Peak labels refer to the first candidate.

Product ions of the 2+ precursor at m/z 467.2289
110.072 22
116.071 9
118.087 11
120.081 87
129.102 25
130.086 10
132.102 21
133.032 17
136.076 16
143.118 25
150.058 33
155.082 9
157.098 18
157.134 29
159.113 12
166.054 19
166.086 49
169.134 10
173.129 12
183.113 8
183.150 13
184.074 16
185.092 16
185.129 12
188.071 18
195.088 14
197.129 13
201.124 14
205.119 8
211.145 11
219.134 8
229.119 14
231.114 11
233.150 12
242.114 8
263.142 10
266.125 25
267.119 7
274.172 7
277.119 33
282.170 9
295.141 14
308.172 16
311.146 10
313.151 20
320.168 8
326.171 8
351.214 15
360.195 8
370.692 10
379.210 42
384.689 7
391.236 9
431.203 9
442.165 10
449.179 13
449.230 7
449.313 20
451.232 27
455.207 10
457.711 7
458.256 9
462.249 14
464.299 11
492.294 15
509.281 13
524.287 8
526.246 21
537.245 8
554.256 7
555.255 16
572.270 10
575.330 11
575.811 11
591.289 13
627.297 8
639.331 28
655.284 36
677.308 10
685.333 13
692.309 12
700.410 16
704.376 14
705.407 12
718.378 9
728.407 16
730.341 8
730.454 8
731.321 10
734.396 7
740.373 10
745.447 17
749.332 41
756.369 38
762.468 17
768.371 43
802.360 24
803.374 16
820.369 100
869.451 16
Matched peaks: y7+ 820.369, Imm-F 120.081, y1+ 166.086, b7+ 768.371, b4+ 379.210, y6+ 749.332, y7-CH4SO+ 756.369, y2-H2O+ 277.119, a2+ 157.134, b6+ 639.331, int. AGH 266.125, y7-H2O+ 802.360, Imm-H 110.072, y4+ 555.255, int. GHI 308.172, a4+ 351.214, b5+ 492.294, b7-CH4SO+ 704.376, y6-CH4SO+ 685.333, y5+ 692.309, b2+ 185.129, a5+ 464.299, b6-CH4SO+ 575.330, y6-H2O+ 731.321, y3+ 442.165, a7+ 740.373, int. GHIM(+15.99) 455.207, b6++ 320.168, b7++ 384.689
Proposed peptides: {"IAGHIM(+15.99)EF": "secure, 99%"}
Molecular formula: C42H64N10O12S | Calculated mass: 932.4426 Da | Share of listed intensity explained: 45% | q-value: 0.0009 | Protein match: Pumilio homolog 1 (PUM1, Q14671) | Species: Homo sapiens | Measured neutral mass: 932.443 Da

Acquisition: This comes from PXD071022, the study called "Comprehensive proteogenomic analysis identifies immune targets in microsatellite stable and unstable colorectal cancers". The material is from Homo sapiens. Experimental condition: material: primary tumor tissue (colon); clinical group: gastrointestinal stromal tumor; extract: HLA class I peptides (W6/32 immunoprecipitation). These are peptides measured without any protease digest. The instrument was Orbitrap Ascend.